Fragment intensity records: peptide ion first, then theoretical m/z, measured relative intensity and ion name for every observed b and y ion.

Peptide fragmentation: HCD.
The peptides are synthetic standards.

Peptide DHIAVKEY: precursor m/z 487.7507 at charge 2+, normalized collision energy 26
m/z: 182.081 | ab: 14.00 | assignment: y(1)
m/z: 253.093 | ab: 100.00 | assignment: b(2)
m/z: 311.124 | ab: 6.00 | assignment: y(2)
m/z: 366.177 | ab: 40.99 | assignment: b(3)
m/z: 397.214 | ab: 32.01 | assignment: b(7)²⁺
m/z: 430.237 | ab: 26.00 | assignment: y(7)²⁺
m/z: 437.214 | ab: 21.00 | assignment: b(4)
m/z: 439.219 | ab: 20.00 | assignment: y(3)
m/z: 536.283 | ab: 24.00 | assignment: b(5)
m/z: 538.287 | ab: 12.00 | assignment: y(4)
m/z: 609.324 | ab: 56.98 | assignment: y(5)
m/z: 664.378 | ab: 6.00 | assignment: b(6)
m/z: 722.408 | ab: 58.01 | assignment: y(6)
m/z: 793.420 | ab: 8.00 | assignment: b(7)

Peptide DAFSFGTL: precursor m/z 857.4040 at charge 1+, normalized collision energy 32
m/z: 132.102 | ab: 6.00 | assignment: y(1)
m/z: 187.071 | ab: 64.01 | assignment: b(2)
m/z: 233.150 | ab: 43.99 | assignment: y(2)
m/z: 290.171 | ab: 20.00 | assignment: y(3)
m/z: 334.140 | ab: 100.00 | assignment: b(3)
m/z: 421.172 | ab: 75.98 | assignment: b(4)
m/z: 437.239 | ab: 16.00 | assignment: y(4)
m/z: 524.271 | ab: 8.00 | assignment: y(5)
m/z: 568.240 | ab: 8.00 | assignment: b(5)
m/z: 625.262 | ab: 8.00 | assignment: b(6)
m/z: 671.340 | ab: 4.00 | assignment: y(6)
m/z: 726.309 | ab: 6.00 | assignment: b(7)

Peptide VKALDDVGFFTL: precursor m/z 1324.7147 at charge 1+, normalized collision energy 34
m/z: 228.171 | ab: 60.01 | assignment: b(2)
m/z: 233.150 | ab: 16.00 | assignment: y(2)
m/z: 299.208 | ab: 41.99 | assignment: b(3)
m/z: 380.218 | ab: 7.00 | assignment: y(3)
m/z: 412.292 | ab: 24.00 | assignment: b(4)
m/z: 527.319 | ab: 74.02 | assignment: b(5)
m/z: 642.346 | ab: 100.00 | assignment: b(6)
m/z: 741.414 | ab: 42.99 | assignment: b(7)
m/z: 798.436 | ab: 23.00 | assignment: b(8)
m/z: 945.504 | ab: 33.01 | assignment: b(9)
m/z: 1092.572 | ab: 15.00 | assignment: b(10)
m/z: 1193.620 | ab: 5.00 | assignment: b(11)
m/z: 1225.646 | ab: 4.00 | assignment: y(11)

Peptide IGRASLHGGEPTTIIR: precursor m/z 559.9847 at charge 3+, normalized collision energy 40
m/z: 171.113 | ab: 9.09 | assignment: b(2)
m/z: 175.119 | ab: 49.10 | assignment: y(1)
m/z: 288.203 | ab: 9.09 | assignment: y(2)
m/z: 327.214 | ab: 10.91 | assignment: b(3)
m/z: 350.721 | ab: 9.09 | assignment: y(6)²⁺
m/z: 368.217 | ab: 39.99 | assignment: b(7)²⁺
m/z: 396.727 | ab: 43.63 | assignment: b(8)²⁺
m/z: 398.251 | ab: 1.82 | assignment: b(4)
m/z: 401.287 | ab: 10.91 | assignment: y(3)
m/z: 425.238 | ab: 45.46 | assignment: b(9)²⁺
m/z: 485.283 | ab: 36.35 | assignment: b(5)
m/z: 489.759 | ab: 27.27 | assignment: b(10)²⁺
m/z: 502.335 | ab: 29.10 | assignment: y(4)
m/z: 538.286 | ab: 3.64 | assignment: b(11)²⁺
m/z: 540.793 | ab: 7.28 | assignment: y(10)²⁺
m/z: 598.367 | ab: 100.00 | assignment: b(6)
m/z: 603.382 | ab: 34.55 | assignment: y(5)
m/z: 700.435 | ab: 94.53 | assignment: y(6)
m/z: 735.426 | ab: 9.09 | assignment: b(7)
m/z: 782.931 | ab: 1.82 | assignment: y(15)²⁺
m/z: 829.478 | ab: 5.45 | assignment: y(7)
m/z: 849.469 | ab: 3.64 | assignment: b(9)
m/z: 886.499 | ab: 20.00 | assignment: y(8)
m/z: 943.521 | ab: 58.20 | assignment: y(9)
m/z: 978.512 | ab: 9.09 | assignment: b(10)
m/z: 1080.580 | ab: 3.64 | assignment: y(10)

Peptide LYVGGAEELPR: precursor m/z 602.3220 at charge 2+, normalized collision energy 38
m/z: 175.119 | ab: 6.00 | assignment: y(1)
m/z: 272.172 | ab: 17.00 | assignment: y(2)
m/z: 277.155 | ab: 38.99 | assignment: b(2)
m/z: 385.256 | ab: 17.00 | assignment: y(3)
m/z: 514.298 | ab: 17.00 | assignment: y(4)
m/z: 643.341 | ab: 10.00 | assignment: y(5)
m/z: 714.378 | ab: 6.00 | assignment: y(6)
m/z: 771.400 | ab: 18.99 | assignment: y(7)
m/z: 828.421 | ab: 100.00 | assignment: y(8)
m/z: 927.489 | ab: 64.99 | assignment: y(9)
m/z: 1090.553 | ab: 6.00 | assignment: y(10)

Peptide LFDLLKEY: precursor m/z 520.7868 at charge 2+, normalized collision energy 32
m/z: 182.081 | ab: 27.00 | assignment: y(1)
m/z: 261.160 | ab: 40.99 | assignment: b(2)
m/z: 311.124 | ab: 6.00 | assignment: y(2)
m/z: 376.187 | ab: 93.99 | assignment: b(3)
m/z: 439.219 | ab: 95.02 | assignment: y(3)
m/z: 489.271 | ab: 20.00 | assignment: b(4)
m/z: 552.303 | ab: 40.99 | assignment: y(4)
m/z: 665.387 | ab: 28.00 | assignment: y(5)
m/z: 780.414 | ab: 100.00 | assignment: y(6)
m/z: 859.492 | ab: 6.00 | assignment: b(7)
m/z: 927.482 | ab: 40.99 | assignment: y(7)

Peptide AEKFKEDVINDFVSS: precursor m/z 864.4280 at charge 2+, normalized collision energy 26
m/z: 193.082 | ab: 20.00 | assignment: y(2)
m/z: 201.087 | ab: 13.00 | assignment: b(2)
m/z: 292.150 | ab: 9.00 | assignment: y(3)
m/z: 329.182 | ab: 7.00 | assignment: b(3)
m/z: 439.219 | ab: 7.00 | assignment: y(4)
m/z: 530.787 | ab: 3.00 | assignment: b(9)²⁺
m/z: 554.246 | ab: 2.00 | assignment: y(5)
m/z: 587.809 | ab: 7.00 | assignment: b(10)²⁺
m/z: 604.345 | ab: 8.00 | assignment: b(5)
m/z: 645.322 | ab: 79.98 | assignment: b(11)²⁺
m/z: 718.856 | ab: 93.99 | assignment: b(12)²⁺
m/z: 733.388 | ab: 8.00 | assignment: b(6)
m/z: 764.388 | ab: 8.00 | assignment: y(13)²⁺
m/z: 768.391 | ab: 100.00 | assignment: b(13)²⁺
m/z: 781.373 | ab: 6.00 | assignment: y(7)
m/z: 811.907 | ab: 36.01 | assignment: b(14)²⁺
m/z: 848.415 | ab: 10.00 | assignment: b(7)
m/z: 880.441 | ab: 2.00 | assignment: y(8)
m/z: 947.483 | ab: 26.00 | assignment: b(8)
m/z: 1060.567 | ab: 30.00 | assignment: b(9)
m/z: 1174.610 | ab: 10.00 | assignment: b(10)
m/z: 1252.606 | ab: 2.00 | assignment: y(11)
m/z: 1289.637 | ab: 13.00 | assignment: b(11)
m/z: 1399.674 | ab: 4.00 | assignment: y(12)
m/z: 1436.706 | ab: 14.00 | assignment: b(12)
m/z: 1535.774 | ab: 5.00 | assignment: b(13)

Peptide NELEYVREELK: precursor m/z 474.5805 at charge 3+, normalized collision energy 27
m/z: 147.113 | ab: 11.00 | assignment: y(1)
m/z: 244.093 | ab: 17.00 | assignment: b(2)
m/z: 260.197 | ab: 20.00 | assignment: y(2)
m/z: 337.695 | ab: 7.00 | assignment: y(5)²⁺
m/z: 357.177 | ab: 3.00 | assignment: b(3)
m/z: 387.229 | ab: 14.00 | assignment: y(6)²⁺
m/z: 468.761 | ab: 35.01 | assignment: y(7)²⁺
m/z: 518.282 | ab: 1.00 | assignment: y(4)
m/z: 533.282 | ab: 100.00 | assignment: y(8)²⁺
m/z: 589.824 | ab: 99.02 | assignment: y(9)²⁺
m/z: 654.346 | ab: 17.00 | assignment: y(10)²⁺
m/z: 674.383 | ab: 2.00 | assignment: y(5)
m/z: 773.452 | ab: 2.00 | assignment: y(6)
m/z: 936.515 | ab: 4.00 | assignment: y(7)
m/z: 1065.557 | ab: 1.00 | assignment: y(8)

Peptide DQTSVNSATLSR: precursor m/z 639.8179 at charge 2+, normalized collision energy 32
m/z: 175.119 | ab: 5.00 | assignment: y(1)
m/z: 244.093 | ab: 40.99 | assignment: b(2)
m/z: 262.151 | ab: 6.00 | assignment: y(2)
m/z: 345.140 | ab: 9.00 | assignment: b(3)
m/z: 375.235 | ab: 5.00 | assignment: y(3)
m/z: 432.173 | ab: 2.00 | assignment: b(4)
m/z: 476.283 | ab: 11.00 | assignment: y(4)
m/z: 518.275 | ab: 3.00 | assignment: y(10)²⁺
m/z: 531.241 | ab: 1.00 | assignment: b(5)
m/z: 547.320 | ab: 13.00 | assignment: y(5)
m/z: 634.352 | ab: 26.00 | assignment: y(6)
m/z: 748.395 | ab: 100.00 | assignment: y(7)
m/z: 847.463 | ab: 34.01 | assignment: y(8)
m/z: 934.495 | ab: 48.00 | assignment: y(9)
m/z: 1035.543 | ab: 56.98 | assignment: y(10)

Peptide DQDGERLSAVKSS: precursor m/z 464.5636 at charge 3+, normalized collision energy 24
m/z: 106.050 | ab: 2.00 | assignment: y(1)
m/z: 193.082 | ab: 3.00 | assignment: y(2)
m/z: 244.093 | ab: 21.00 | assignment: b(2)
m/z: 289.661 | ab: 2.00 | assignment: y(6)²⁺
m/z: 321.177 | ab: 3.00 | assignment: y(3)
m/z: 351.146 | ab: 1.00 | assignment: b(6)²⁺
m/z: 359.120 | ab: 4.00 | assignment: b(3)
m/z: 420.245 | ab: 3.00 | assignment: y(4)
m/z: 424.253 | ab: 2.00 | assignment: y(8)²⁺
m/z: 451.204 | ab: 1.00 | assignment: b(8)²⁺
m/z: 488.775 | ab: 3.00 | assignment: y(9)²⁺
m/z: 491.282 | ab: 6.00 | assignment: y(5)
m/z: 517.285 | ab: 28.00 | assignment: y(10)²⁺
m/z: 574.799 | ab: 100.00 | assignment: y(11)²⁺
m/z: 578.314 | ab: 6.00 | assignment: y(6)
m/z: 643.820 | ab: 4.00 | assignment: b(12)²⁺

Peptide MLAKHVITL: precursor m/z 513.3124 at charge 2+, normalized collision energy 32
m/z: 132.102 | ab: 18.01 | assignment: y(1)
m/z: 233.150 | ab: 100.00 | assignment: y(2)
m/z: 245.132 | ab: 26.00 | assignment: b(2)
m/z: 291.165 | ab: 4.00 | assignment: b(5)²⁺
m/z: 316.169 | ab: 7.00 | assignment: b(3)
m/z: 340.699 | ab: 14.00 | assignment: b(6)²⁺
m/z: 346.234 | ab: 2.00 | assignment: y(3)
m/z: 391.250 | ab: 4.00 | assignment: y(7)²⁺
m/z: 397.241 | ab: 10.00 | assignment: b(7)²⁺
m/z: 444.264 | ab: 6.00 | assignment: b(4)
m/z: 581.323 | ab: 21.00 | assignment: b(5)
m/z: 582.361 | ab: 10.00 | assignment: y(5)
m/z: 680.391 | ab: 83.01 | assignment: b(6)
m/z: 710.456 | ab: 8.00 | assignment: y(6)
m/z: 781.493 | ab: 28.00 | assignment: y(7)
m/z: 793.475 | ab: 50.00 | assignment: b(7)
m/z: 894.577 | ab: 11.00 | assignment: y(8)

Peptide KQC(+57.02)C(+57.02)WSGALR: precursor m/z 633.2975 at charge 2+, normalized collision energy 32
m/z: 175.119 | ab: 23.68 | assignment: y(1)
m/z: 257.161 | ab: 10.53 | assignment: b(2)
m/z: 416.262 | ab: 10.53 | assignment: y(4)
m/z: 417.191 | ab: 5.26 | assignment: b(3)
m/z: 503.294 | ab: 28.96 | assignment: y(5)
m/z: 569.250 | ab: 5.26 | assignment: y(9)²⁺
m/z: 689.373 | ab: 26.32 | assignment: y(6)
m/z: 849.404 | ab: 26.32 | assignment: y(7)
m/z: 1009.434 | ab: 100.00 | assignment: y(8)
m/z: 1137.493 | ab: 60.55 | assignment: y(9)

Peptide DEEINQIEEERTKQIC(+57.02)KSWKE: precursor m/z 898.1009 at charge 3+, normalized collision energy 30
m/z: 148.060 | ab: 4.88 | assignment: y(1)
m/z: 245.077 | ab: 87.79 | assignment: b(2)
m/z: 276.155 | ab: 21.95 | assignment: y(2)
m/z: 374.119 | ab: 100.00 | assignment: b(3)
m/z: 462.235 | ab: 7.32 | assignment: y(3)
m/z: 487.203 | ab: 9.75 | assignment: b(4)
m/z: 549.267 | ab: 12.19 | assignment: y(4)
m/z: 729.305 | ab: 7.32 | assignment: b(6)
m/z: 796.914 | ab: 4.88 | assignment: y(12)²⁺
m/z: 837.392 | ab: 9.75 | assignment: y(6)
m/z: 842.389 | ab: 4.88 | assignment: b(7)
m/z: 861.436 | ab: 17.08 | assignment: y(13)²⁺
m/z: 925.957 | ab: 39.01 | assignment: y(14)²⁺
m/z: 950.476 | ab: 4.88 | assignment: y(7)
m/z: 982.499 | ab: 34.16 | assignment: y(15)²⁺
m/z: 1046.528 | ab: 19.51 | assignment: y(16)²⁺
m/z: 1078.535 | ab: 7.32 | assignment: y(8)
m/z: 1103.550 | ab: 75.59 | assignment: y(17)²⁺
m/z: 1160.092 | ab: 26.83 | assignment: y(18)²⁺
m/z: 1224.613 | ab: 12.19 | assignment: y(19)²⁺

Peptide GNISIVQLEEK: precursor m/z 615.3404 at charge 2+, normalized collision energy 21
m/z: 147.113 | ab: 3.00 | assignment: y(1)
m/z: 172.072 | ab: 16.00 | assignment: b(2)
m/z: 276.155 | ab: 5.00 | assignment: y(2)
m/z: 285.156 | ab: 18.01 | assignment: b(3)
m/z: 372.188 | ab: 24.00 | assignment: b(4)
m/z: 405.198 | ab: 5.00 | assignment: y(3)
m/z: 485.272 | ab: 29.00 | assignment: b(5)
m/z: 518.282 | ab: 6.00 | assignment: y(4)
m/z: 529.808 | ab: 31.01 | assignment: y(9)²⁺
m/z: 584.340 | ab: 5.00 | assignment: b(6)
m/z: 586.830 | ab: 1.00 | assignment: y(10)²⁺
m/z: 646.341 | ab: 20.00 | assignment: y(5)
m/z: 712.399 | ab: 2.00 | assignment: b(7)
m/z: 745.409 | ab: 100.00 | assignment: y(6)
m/z: 825.483 | ab: 2.00 | assignment: b(8)
m/z: 858.493 | ab: 32.01 | assignment: y(7)
m/z: 945.525 | ab: 54.00 | assignment: y(8)
m/z: 954.525 | ab: 2.00 | assignment: b(9)
m/z: 1058.609 | ab: 6.00 | assignment: y(9)
m/z: 1083.568 | ab: 1.00 | assignment: b(10)